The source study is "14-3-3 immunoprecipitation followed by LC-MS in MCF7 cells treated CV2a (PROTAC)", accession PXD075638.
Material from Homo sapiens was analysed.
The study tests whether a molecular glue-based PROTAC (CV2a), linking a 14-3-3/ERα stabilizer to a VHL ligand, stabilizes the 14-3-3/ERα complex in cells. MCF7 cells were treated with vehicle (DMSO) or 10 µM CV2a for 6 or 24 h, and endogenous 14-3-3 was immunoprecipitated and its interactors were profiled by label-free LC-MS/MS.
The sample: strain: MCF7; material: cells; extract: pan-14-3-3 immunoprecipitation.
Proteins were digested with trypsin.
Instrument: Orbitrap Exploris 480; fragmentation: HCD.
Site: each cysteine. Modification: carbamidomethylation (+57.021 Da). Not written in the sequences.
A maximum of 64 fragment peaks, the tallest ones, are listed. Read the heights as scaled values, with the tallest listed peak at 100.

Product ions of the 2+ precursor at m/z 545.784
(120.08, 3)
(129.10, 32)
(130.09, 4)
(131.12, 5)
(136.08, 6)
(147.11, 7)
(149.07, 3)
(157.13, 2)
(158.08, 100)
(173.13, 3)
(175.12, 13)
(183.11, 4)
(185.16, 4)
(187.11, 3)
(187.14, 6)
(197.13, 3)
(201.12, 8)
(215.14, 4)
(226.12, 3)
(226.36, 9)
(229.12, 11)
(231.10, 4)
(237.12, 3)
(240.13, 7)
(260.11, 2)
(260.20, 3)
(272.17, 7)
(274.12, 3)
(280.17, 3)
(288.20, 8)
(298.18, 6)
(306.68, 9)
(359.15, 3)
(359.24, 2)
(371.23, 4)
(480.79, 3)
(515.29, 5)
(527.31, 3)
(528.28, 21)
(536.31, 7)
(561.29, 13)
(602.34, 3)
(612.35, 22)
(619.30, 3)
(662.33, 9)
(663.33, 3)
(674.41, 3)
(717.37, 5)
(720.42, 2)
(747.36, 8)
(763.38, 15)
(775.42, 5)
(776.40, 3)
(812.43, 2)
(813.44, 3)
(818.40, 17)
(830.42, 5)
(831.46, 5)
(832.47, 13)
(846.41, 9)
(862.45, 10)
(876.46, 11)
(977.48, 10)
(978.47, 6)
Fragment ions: 147.11 = y1 +K | 561.29 = y5 | 662.33 = y6 +T | 763.38 = y7 +T | 862.45 = y8 +V | 977.48 = y9 +D | 229.12 = b2 +LD | 129.10 = y1-H2O | 130.09 = y1-NH3 | 201.12 = a2
Top hit: LDVTTPESTK (confidence 0.99)
Modified residues: none; Chemical formula: C46H79N11O19; Cleavages seen: 6 of 9; Precursor neutral mass: 1089.553 Da; Stretches of unproven order: P6-T9